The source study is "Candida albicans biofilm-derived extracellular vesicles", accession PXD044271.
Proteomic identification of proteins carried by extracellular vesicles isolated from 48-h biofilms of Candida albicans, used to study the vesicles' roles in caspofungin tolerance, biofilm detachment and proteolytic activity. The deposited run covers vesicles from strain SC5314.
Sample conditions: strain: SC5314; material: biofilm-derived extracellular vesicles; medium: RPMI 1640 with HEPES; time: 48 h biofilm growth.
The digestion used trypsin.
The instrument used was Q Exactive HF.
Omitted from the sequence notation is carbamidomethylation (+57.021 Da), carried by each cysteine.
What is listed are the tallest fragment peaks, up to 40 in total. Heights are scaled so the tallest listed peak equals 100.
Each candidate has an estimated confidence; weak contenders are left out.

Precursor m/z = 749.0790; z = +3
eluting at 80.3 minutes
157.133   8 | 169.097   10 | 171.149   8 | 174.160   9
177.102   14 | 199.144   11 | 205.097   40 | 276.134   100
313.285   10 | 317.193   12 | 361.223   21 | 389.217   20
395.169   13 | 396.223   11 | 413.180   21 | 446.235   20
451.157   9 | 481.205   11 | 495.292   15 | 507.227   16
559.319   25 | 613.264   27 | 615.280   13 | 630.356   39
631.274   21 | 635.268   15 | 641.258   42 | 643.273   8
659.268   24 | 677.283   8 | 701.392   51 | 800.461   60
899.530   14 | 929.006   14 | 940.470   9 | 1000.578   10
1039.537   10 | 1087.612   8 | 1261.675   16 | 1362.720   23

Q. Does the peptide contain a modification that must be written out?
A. Negative.

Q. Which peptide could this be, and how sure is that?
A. GFAIPAINVTSSSTVVAALEAAR
P(correct): 99%

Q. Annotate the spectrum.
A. 169.097 int PA, 171.149 int VV-CO, 177.102 a2, 199.144 int VV, 205.097 b2, 276.134 b3, 317.193 y3, 361.223 a4, 389.217 b4, 396.223 int PAIN, 446.235 y4, 495.292 int PAINV, 559.319 y5, 630.356 y6, 701.392 y7, 800.461 y8, 899.530 y9, 929.006 y19++, 1000.578 y10, 1087.612 y11, 1261.675 y13, 1362.720 y14

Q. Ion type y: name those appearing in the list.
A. y3, y4, y5, y6, y7, y8, y9, y10, y11, y13, y14 and y19.